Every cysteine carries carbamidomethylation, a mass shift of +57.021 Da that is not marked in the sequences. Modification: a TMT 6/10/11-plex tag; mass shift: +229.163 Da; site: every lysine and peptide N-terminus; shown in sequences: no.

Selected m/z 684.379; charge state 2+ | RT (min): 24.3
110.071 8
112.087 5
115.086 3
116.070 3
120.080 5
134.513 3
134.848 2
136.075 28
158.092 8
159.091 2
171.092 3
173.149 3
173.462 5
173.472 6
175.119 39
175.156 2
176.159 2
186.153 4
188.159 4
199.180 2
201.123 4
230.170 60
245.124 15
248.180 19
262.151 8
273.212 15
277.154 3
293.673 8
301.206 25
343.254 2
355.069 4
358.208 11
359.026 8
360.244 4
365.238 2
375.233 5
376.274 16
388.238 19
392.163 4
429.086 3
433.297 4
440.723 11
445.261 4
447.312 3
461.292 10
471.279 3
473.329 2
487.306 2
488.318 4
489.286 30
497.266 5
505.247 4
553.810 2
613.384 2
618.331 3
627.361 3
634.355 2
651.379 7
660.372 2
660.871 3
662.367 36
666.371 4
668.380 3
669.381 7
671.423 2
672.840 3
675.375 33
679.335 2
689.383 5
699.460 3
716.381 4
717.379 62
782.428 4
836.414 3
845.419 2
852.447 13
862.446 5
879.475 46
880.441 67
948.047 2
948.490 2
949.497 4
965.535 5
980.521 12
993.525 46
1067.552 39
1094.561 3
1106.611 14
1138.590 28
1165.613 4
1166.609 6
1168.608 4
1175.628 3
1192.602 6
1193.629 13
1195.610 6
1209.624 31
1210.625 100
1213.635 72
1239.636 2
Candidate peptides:
* ASTPMYLLSR (0.99)
Modifications: only the fixed ones
Chemical formula: C58[13C]4H103N14[15N]O17S
Explained intensity: 56%
Bond coverage: 9 of 9
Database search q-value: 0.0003
Neutral mass: 1366.743 Da
Matched peaks: 175.119 (y1 +R) | 262.151 (y2 +S) | 375.233 (y3 +L) | 488.318 (y4 +L) | 651.379 (y5 +Y) | 782.428 (y6 +M) | 879.475 (y7 +P) | 980.521 (y8 +T) | 1067.552 (y9 +S) | 301.206 (b1 +A) | 388.238 (b2 +S) | 489.286 (b3 +T) | 717.379 (b5 +PM) | 880.441 (b6 +Y) | 993.525 (b7 +L) | 1106.611 (b8 +L) | 158.092 (y1-NH3) | 245.124 (y2-NH3) | 358.208 (y3-NH3) | 634.355 (y5-NH3) | 471.279 (b3-H2O) | 1175.628 (b9-H2O) | 273.212 (a1) | 360.244 (a2) | 461.292 (a3) | 689.383 (a5) | 852.447 (a6) | 965.535 (a7) | 675.375 (parent-H2O++) | 201.123 (int LS) | 277.154 (int YL) | 392.163 (int PMY) | 505.247 (int PMYL) | 618.331 (int PMYLL) | 112.087 (imm R-NH3) | 136.075 (imm Y) | 230.170 (whole tag)

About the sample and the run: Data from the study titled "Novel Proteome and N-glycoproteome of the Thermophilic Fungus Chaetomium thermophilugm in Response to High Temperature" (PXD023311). The sample was sourced from Thermochaetoides thermophila. Conditions of this sample: strain: CGMCC 3.17990; material: mycelium; medium: CCM medium; time: 3 days growth; temperature: 30, 50 and 55 °C mixed in one TMT set; fraction: 13. Protease used: trypsin. The spectra come from Q Exactive Plus, and fragmentation was by HCD.